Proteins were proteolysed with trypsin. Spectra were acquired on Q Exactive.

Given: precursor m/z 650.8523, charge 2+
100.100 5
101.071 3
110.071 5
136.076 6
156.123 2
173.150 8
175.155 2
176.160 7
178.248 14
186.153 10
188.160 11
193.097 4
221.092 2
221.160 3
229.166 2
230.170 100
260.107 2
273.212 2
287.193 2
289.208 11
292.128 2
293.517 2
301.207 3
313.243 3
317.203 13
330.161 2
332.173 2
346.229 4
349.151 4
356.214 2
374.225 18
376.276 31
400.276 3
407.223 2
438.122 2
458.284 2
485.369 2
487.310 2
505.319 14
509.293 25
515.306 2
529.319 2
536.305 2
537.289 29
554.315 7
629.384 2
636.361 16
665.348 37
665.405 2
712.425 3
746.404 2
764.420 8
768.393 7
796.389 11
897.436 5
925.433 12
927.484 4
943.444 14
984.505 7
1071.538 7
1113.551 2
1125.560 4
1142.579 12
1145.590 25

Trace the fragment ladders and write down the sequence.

The precursor is at m/z 650.8523, its charge is 2+, and its neutral mass is 1299.690 Da.

We read the y series from the C-terminus, starting from water plus a proton (19.018):
y1 376.276: +357.258 = K(+229.16)
y2 505.319: +129.043 = E
y3 636.361: +131.042 = M
y4 764.420: +128.059 = Q
y5 927.484: +163.064 = Y
y6 984.505: +57.021 = G
What is left from the last y ion to MH+: 316.19 = S with the terminal +229.16

b series, read from the N-terminus, beginning at a proton (1.007):
b1 317.203: +316.196 = S with the terminal +229.16
b2 374.225: +57.022 = G
b3 537.289: +163.064 = Y
b4 665.348: +128.059 = Q
b5 796.389: +131.041 = M
b6 925.433: +129.044 = E
Delta mass, final b ion to full peptide (MH+ minus water): 357.25 = K(+229.16)

The peptide comes out as [TMT6plex]-SGYQMEK[TMT6plex], calculated mass 1299.690 Da.

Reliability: near certain
Annotation:
* 101.071 = Q immonium
* 136.076 = Y immonium
* 193.097 = internal GY-28
* 221.092 = internal GY
* 230.170 = cleaved tag
* 260.107 = internal QM
* 289.208 = a1
* 292.128 = internal YQ
* 317.203 = b1
* 346.229 = a2
* 349.151 = internal GYQ
* 356.214 = b2-18
* 374.225 = b2
* 376.276 = y1
* 487.310 = y2-18
* 505.319 = y2
* 509.293 = a3
* 537.289 = b3
* 636.361 = y3
* 665.348 = b4
* 746.404 = y4-18
* 764.420 = y4
* 768.393 = a5
* 796.389 = b5
* 897.436 = a6
* 925.433 = b6
* 927.484 = y5
* 984.505 = y6